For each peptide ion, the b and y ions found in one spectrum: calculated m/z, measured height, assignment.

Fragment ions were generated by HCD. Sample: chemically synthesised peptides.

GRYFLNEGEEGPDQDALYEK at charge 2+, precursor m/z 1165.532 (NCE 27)
(147.113 17) "y1"
(214.130 6) "b2"
(276.155 41) "y2"
(439.219 100) "y3"
(524.262 6) "b4"
(552.303 35) "y4"
(623.340 84) "y5"
(637.346 17) "b5"
(738.367 15) "y6"
(751.389 15) "b6"
(796.852 7) "b14^2"
(854.366 20) "b15^2"
(866.425 53) "y7"
(880.431 40) "b7"
(889.884 46) "b16^2"
(937.453 11) "b8"
(946.427 33) "b17^2"
(1027.958 20) "b18^2"
(1066.495 37) "b9"
(1078.505 15) "y9"
(1092.479 24) "b19^2"
(1135.527 46) "y10"
(1195.538 46) "b10"
(1252.559 17) "b11"
(1264.569 14) "y11"
(1450.633 24) "y13"
(1464.639 67) "b13"
(1592.698 11) "b14"
(1707.724 43) "b15"
(1778.762 15) "b16"
(1891.846 22) "b17"

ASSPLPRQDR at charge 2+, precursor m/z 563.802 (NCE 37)
(159.076 11) "b2"
(175.119 100) "y1"
(246.108 3) "b3"
(290.146 4) "y2"
(336.183 15) "y5^2"
(343.161 5) "b4"
(392.725 1) "y6^2"
(418.204 6) "y3"
(441.251 36) "y7^2"
(456.245 2) "b5"
(476.746 6) "b9^2"
(484.767 18) "y8^2"
(528.283 13) "y9^2"
(671.358 7) "y5"
(709.399 4) "b7"
(784.442 2) "y6"
(881.495 8) "y7"
(952.485 58) "b9"

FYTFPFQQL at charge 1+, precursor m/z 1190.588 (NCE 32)
(132.102 3) "y1"
(260.160 12) "y2"
(311.139 26) "b2"
(388.219 16) "y3"
(412.187 29) "b3"
(535.287 5) "y4"
(559.255 3) "b4"
(632.340 100) "y5"
(779.409 18) "y6"

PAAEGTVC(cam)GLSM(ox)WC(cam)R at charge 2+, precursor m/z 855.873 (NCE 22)
(169.097 24) "b2"
(175.119 16) "y1"
(240.134 37) "b3"
(335.150 19) "y2"
(369.177 65) "b4"
(426.198 13) "b5"
(521.229 18) "y3"
(527.246 23) "b6"
(626.314 49) "b7"
(668.264 17) "y4"
(736.310 6) "y12^2"
(755.296 50) "y5"
(771.829 34) "y13^2"
(786.345 22) "b8"
(807.347 12) "y14^2"
(843.367 5) "b9"
(868.380 10) "y6"
(925.402 62) "y7"
(956.451 27) "b10"
(1043.483 13) "b11"
(1085.432 100) "y8"
(1184.501 38) "y9"
(1190.518 7) "b12"
(1285.549 18) "y10"
(1342.570 49) "y11"
(1376.597 5) "b13"
(1471.613 18) "y12"
(1536.628 6) "b14"
(1542.650 12) "y13"

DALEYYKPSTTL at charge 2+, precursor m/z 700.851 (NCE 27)
(132.102 13) "y1"
(187.071 59) "b2"
(233.150 30) "y2"
(300.155 76) "b3"
(334.197 3) "y3"
(421.229 1) "y4"
(429.198 55) "b4"
(486.755 3) "y8^2"
(518.282 76) "y5"
(592.261 19) "b5"
(607.819 4) "y10^2"
(635.304 1) "b11^2"
(646.377 53) "y6"
(755.325 10) "b6"
(809.440 70) "y7"
(883.420 2) "b7"
(972.504 100) "y8"
(980.472 1) "b8"
(1067.504 3) "b9"
(1101.546 60) "y9"
(1168.552 7) "b10"
(1214.630 4) "y10"
(1269.600 2) "b11"

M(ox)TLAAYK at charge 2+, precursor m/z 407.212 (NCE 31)
(147.113 47) "y1"
(226.629 1) "y4^2"
(249.090 16) "b2"
(283.171 9) "y5^2"
(310.176 60) "y2"
(362.174 5) "b3"
(381.213 47) "y3"
(433.212 3) "b4"
(452.250 100) "y4"
(565.334 62) "y5"
(666.382 12) "y6"

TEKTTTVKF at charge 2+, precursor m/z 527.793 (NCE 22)
(166.086 26) "y1"
(231.098 38) "b2"
(294.181 36) "y2"
(359.193 9) "b3"
(412.747 34) "y7^2"
(445.253 58) "b8^2"
(477.269 8) "y8^2"
(494.297 8) "y4"
(595.345 10) "y5"
(662.336 13) "b6"
(696.393 28) "y6"
(761.404 100) "b7"
(824.488 45) "y7"
(889.499 11) "b8"

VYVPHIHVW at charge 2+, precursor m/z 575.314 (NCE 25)
(205.097 31) "y1"
(263.139 84) "b2"
(304.166 6) "y2"
(346.187 3) "y5^2"
(362.207 21) "b3"
(394.714 34) "y6^2"
(423.735 7) "b7^2"
(441.224 6) "y3"
(444.248 24) "y7^2"
(459.260 3) "b4"
(473.269 8) "b8^2"
(525.780 5) "y8^2"
(554.309 3) "y4"
(691.367 8) "y5"
(788.420 100) "y6"
(887.489 18) "y7"
(945.531 10) "b8"
(1050.552 4) "y8"

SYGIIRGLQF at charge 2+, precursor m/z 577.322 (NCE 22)
(166.086 20) "y1"
(251.103 46) "b2"
(294.145 20) "y2"
(308.124 29) "b3"
(407.229 1) "y3"
(421.208 22) "b4"
(423.763 1) "y7^2"
(430.753 3) "b8^2"
(452.274 6) "y8^2"
(464.250 4) "y4"
(494.782 43) "b9^2"
(533.806 7) "y9^2"
(534.292 8) "b5"
(620.352 18) "y5"
(690.393 13) "b6"
(733.436 63) "y6"
(747.415 2) "b7"
(846.520 9) "y7"
(860.499 35) "b8"
(903.541 100) "y8"
(988.557 21) "b9"
(1066.604 1) "y9"

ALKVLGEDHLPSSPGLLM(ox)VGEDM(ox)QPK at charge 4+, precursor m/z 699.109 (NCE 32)
(147.113 14) "y1"
(185.128 9) "b2"
(244.166 33) "y2"
(313.223 7) "b3"
(372.224 5) "y3"
(410.679 1) "y7^2"
(412.292 26) "b4"
(460.213 7) "y8^2"
(482.265 18) "b14^3"
(482.267 18) "b9^2"
(501.272 2) "b15^3"
(519.260 15) "y4"
(525.376 12) "b5"
(533.731 8) "y9^2"
(538.809 9) "b10^2"
(538.966 2) "b16^3"
(576.661 3) "b17^3"
(590.273 5) "y10^2"
(630.851 4) "b12^2"
(634.286 16) "y5"
(674.367 18) "b13^2"
(711.440 2) "b7"
(723.852 4) "y13^2"
(751.404 90) "b15^2"
(763.329 15) "y6"
(807.946 69) "b16^2"
(820.351 100) "y7"
(826.467 5) "b8"
(859.410 3) "y16^2"
(864.488 21) "b17^2"
(870.437 3) "y24^3"
(919.419 45) "y8"
(938.006 4) "b18^2"
(963.526 7) "b9"
(1066.454 17) "y9"
(1076.610 15) "b10"
(1347.727 4) "b13"

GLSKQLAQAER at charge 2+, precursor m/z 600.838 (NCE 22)
(171.113 8) "b2"
(175.119 21) "y1"
(258.145 7) "b3"
(304.162 6) "y2"
(375.199 16) "y3"
(386.240 22) "b4"
(472.270 34) "y8^2"
(503.257 21) "y4"
(514.298 23) "b5"
(515.786 100) "y9^2"
(572.328 7) "y10^2"
(574.294 59) "y5"
(627.382 30) "b6"
(687.378 52) "y6"
(698.420 13) "b7"
(815.437 78) "y7"
(826.478 9) "b8"
(897.515 5) "b9"
(943.532 5) "y8"
(1026.558 11) "b10"
(1030.564 10) "y9"

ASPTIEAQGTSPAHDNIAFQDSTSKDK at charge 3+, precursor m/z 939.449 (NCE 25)
(147.113 1) "y1"
(159.076 4) "b2"
(256.129 2) "b3"
(262.140 1) "y2"
(357.177 5) "b4"
(390.235 1) "y3"
(470.261 4) "b5"
(477.267 1) "y4"
(528.254 1) "y9^2"
(563.772 1) "y10^2"
(578.314 1) "y5"
(599.304 3) "b6"
(665.346 4) "y6"
(670.341 2) "b7"
(677.336 1) "y12^2"
(734.849 1) "y13^2"
(780.373 3) "y7"
(798.399 2) "b8"
(803.379 2) "y14^2"
(855.421 1) "b9"
(881.424 16) "b18^2"
(887.424 100) "y16^2"
(908.432 3) "y8"
(930.940 11) "y17^2"
(981.464 5) "y18^2"
(1009.974 22) "y19^2"
(1055.500 4) "y9"
(1074.004 8) "y20^2"
(1109.522 19) "y21^2"
(1126.537 5) "y10"
(1174.043 26) "y22^2"
(1230.585 10) "y23^2"
(1239.622 1) "y11"
(1281.109 5) "y24^2"
(1329.636 7) "y25^2"
(1335.618 1) "b26^2"
(1353.664 1) "y12"

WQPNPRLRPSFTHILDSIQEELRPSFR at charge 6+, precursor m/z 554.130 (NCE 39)
(175.119 58) "y1"
(205.113 5) "y3^2"
(315.145 7) "b2"
(322.187 7) "y2"
(388.232 45) "y6^2"
(452.754 25) "y7^2"
(506.272 60) "y4"
(517.275 26) "y8^2"
(581.304 49) "y9^2"
(637.846 27) "y10^2"
(681.362 100) "y11^2"
(690.370 7) "b11^2"
(738.876 98) "y12^2"
(740.894 18) "b12^2"
(795.418 86) "y13^2"
(809.423 12) "b13^2"

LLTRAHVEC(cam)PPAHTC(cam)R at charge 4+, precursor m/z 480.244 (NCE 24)
(175.119 5) "y1"
(227.175 42) "b2"
(287.132 9) "y4^2"
(346.714 10) "b6^2"
(396.248 6) "b7^2"
(409.518 5) "y10^3"
(419.703 16) "y7^2"
(436.197 7) "y3"
(460.769 7) "b8^2"
(494.926 6) "b13^3"
(499.718 13) "y8^2"
(540.785 13) "b9^2"
(564.240 14) "y9^2"
(564.600 100) "y14^3"
(589.311 9) "b10^2"
(602.295 53) "y15^3"
(613.774 25) "y10^2"
(637.837 5) "b11^2"
(673.356 6) "b12^2"
(692.420 11) "b6"
(838.399 4) "y7"